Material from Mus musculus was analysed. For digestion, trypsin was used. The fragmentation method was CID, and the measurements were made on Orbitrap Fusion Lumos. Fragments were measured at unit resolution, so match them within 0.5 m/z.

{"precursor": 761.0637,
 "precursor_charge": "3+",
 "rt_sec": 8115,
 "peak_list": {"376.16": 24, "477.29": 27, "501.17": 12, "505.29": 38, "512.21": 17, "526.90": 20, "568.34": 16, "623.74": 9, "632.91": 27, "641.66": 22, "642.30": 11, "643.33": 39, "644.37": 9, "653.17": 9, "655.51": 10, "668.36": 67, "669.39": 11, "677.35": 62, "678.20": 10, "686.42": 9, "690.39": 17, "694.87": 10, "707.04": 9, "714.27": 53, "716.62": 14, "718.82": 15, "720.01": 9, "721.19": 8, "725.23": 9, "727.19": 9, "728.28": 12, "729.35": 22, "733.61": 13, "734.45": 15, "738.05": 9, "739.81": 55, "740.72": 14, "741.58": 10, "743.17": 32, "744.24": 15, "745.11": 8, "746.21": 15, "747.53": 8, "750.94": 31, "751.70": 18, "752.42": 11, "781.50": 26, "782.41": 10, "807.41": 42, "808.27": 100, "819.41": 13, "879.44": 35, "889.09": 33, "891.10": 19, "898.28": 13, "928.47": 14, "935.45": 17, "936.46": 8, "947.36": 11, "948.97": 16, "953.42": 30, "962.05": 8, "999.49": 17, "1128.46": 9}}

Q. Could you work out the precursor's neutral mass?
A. Using (m/z − 1.00728) × 3, the mass is 2280.169 Da.

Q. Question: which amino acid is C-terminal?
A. K, lysine.

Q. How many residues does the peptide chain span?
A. 16 residues long.

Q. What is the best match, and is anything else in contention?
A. (+229.16)-VGDLHSDVTEAM(+15.99)LYEK(+229.16) [99%]

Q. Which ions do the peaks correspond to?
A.
y1	376.16
b7^2+	477.29
b3	501.17
y2	505.29
b8^2+	526.90
b10-H2O^2+ or y14^3+	632.91
y3	668.36
y3 iso1	669.39
b11^2+	677.35
b12^2+	750.94
y4	781.50
y4 iso1	782.41
b13^2+	807.41
b14^2+	889.09
y13^2+	891.10
y5	928.47
b7-H2O	935.45
b7-H2O iso1	936.46
b7 or b15^2+	953.42
y6	999.49
y7	1128.46

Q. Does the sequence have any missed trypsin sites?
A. None.

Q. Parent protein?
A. Polyadenylate-binding protein (Pabpc4, Q6PHQ9), residues 15 to 30.